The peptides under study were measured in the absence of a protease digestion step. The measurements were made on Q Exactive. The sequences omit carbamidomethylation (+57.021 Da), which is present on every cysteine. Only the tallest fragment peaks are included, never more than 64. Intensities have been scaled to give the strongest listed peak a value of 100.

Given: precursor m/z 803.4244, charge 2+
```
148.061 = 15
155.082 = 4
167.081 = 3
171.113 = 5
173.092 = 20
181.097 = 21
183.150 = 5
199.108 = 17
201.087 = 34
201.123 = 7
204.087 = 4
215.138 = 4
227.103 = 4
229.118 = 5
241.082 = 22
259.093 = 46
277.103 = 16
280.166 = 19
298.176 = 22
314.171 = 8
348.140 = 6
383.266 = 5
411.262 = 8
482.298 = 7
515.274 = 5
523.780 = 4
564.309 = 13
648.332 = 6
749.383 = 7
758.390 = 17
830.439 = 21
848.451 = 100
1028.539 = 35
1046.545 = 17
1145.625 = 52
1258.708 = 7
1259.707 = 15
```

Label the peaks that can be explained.
148.061 [y1+], 277.103 [y2+], 348.140 [y3+], 758.390 [y7+], 648.332 [b5+], 749.383 [b6+], 848.451 [b7+], 1046.545 [b9+], 523.780 [b9++], 1145.625 [b10+], 1258.708 [b11+], 259.093 [y2-H2O+], 830.439 [b7-H2O+], 1028.539 [b9-H2O+], 564.309 [b10-H2O++], 171.113 [internal PT-CO], 173.092 [internal AE-CO], 181.097 [internal PT-H2O], 199.108 [internal PT], 201.087 [internal AE], 201.123 [internal TV], 229.118 [internal ID], 280.166 [internal TVP-H2O], 298.176 [internal TVP], 314.171 [internal IAE], 411.262 [internal PTVI], 482.298 [internal PTVIA]

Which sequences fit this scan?
* KQIDYTVPTVIAEE (very strong)

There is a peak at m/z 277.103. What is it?
The peak at m/z 277.103 comes from y2+, that is, the last 2 residues (EE), charge 1+.